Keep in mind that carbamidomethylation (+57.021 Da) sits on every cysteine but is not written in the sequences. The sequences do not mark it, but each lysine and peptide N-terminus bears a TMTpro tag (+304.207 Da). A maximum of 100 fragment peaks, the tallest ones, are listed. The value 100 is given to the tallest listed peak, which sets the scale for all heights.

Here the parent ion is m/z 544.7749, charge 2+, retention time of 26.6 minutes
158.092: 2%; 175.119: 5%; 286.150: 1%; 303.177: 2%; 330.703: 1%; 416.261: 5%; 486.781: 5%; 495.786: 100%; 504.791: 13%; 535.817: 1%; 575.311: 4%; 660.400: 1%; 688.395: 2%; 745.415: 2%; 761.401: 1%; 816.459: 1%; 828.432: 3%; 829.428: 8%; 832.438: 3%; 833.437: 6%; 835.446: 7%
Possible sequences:
1. SNS[+79.9663]IGAR 55%
2. S[+79.9663]NSIGAR 45%
Protein match: Microtubule-associated serine/threonine-protein kinase 3 (MAST3, O60307)
Measured neutral mass: 1087.535 Da
Fragment matches, assuming the first: 495.786 precursor-H3PO4 2+ | 416.261 y4 | 175.119 y1 | 575.311 b3-H3PO4 | 688.395 b4-H3PO4 | 303.177 y3 | 158.092 y1-NH3 | 745.415 b5-H3PO4 | 816.459 b6-H3PO4 | 286.150 y3-NH3

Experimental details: The sample was obtained from Homo sapiens. The study builds a human iPSC-derived sensory neuron model of paclitaxel-induced axon degeneration and screens kinase inhibitors for neuroprotection, identifying STE20 kinases (MAP4K4, MINK1, TNIK) as targets. This dataset holds the 24 high-pH reversed-phase fractions of one TMTpro 18plex phosphoproteome multiplex, in which the compared conditions are mixed within each run. Recorded for this sample: run type: fraction series; extract: Fe-NTA phosphopeptide enrichment; fraction: 10. The protease used was trypsin. Instrument: Orbitrap Ascend (fragmentation by HCD).